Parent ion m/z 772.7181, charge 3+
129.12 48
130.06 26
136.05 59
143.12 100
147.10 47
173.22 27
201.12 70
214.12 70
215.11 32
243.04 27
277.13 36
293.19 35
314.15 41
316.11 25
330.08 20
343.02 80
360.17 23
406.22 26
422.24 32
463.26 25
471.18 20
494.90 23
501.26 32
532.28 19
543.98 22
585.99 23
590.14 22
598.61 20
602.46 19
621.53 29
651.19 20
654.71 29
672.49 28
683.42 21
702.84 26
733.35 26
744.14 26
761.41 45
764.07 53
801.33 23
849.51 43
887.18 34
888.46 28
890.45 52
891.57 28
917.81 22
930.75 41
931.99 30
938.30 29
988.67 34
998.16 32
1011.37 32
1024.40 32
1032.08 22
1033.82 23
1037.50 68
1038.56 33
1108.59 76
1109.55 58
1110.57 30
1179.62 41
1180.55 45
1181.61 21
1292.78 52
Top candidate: AAAEIYEEFLAAFEGGDASKVK (99%)
PTMs: none
Precursor error: +0.1 ppm
Backbone bonds with an ion: 13 of 21
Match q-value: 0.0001
Order not shown by the fragments: E7-F9, G15-D17, A18-V21
Matched peaks: b2 = 143.12 | b4 = 343.02 | y11 = 1108.59 | b3 = 214.12 | y10 = 1037.50 | immonium Y = 136.05 | y11 isotope = 1109.55 | y13 = 1292.78 | y9 = 890.45 | y1-H2O = 129.12 | y1 = 147.10 | y8 = 761.41 | y16++ = 849.51 | y17++ = 930.75 | y12 = 1179.62 | y10 isotope = 1038.56 | b9 = 1024.40 | y9 isotope = 891.57 | y12++ = 590.14 | y5 = 532.28

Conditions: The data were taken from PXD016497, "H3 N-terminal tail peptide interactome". Derived from Xenopus laevis. Proteolysis: trypsin. Fragmentation was carried out by HCD, with Orbitrap Fusion as the instrument. Expect fragment mass errors of up to 0.5 m/z.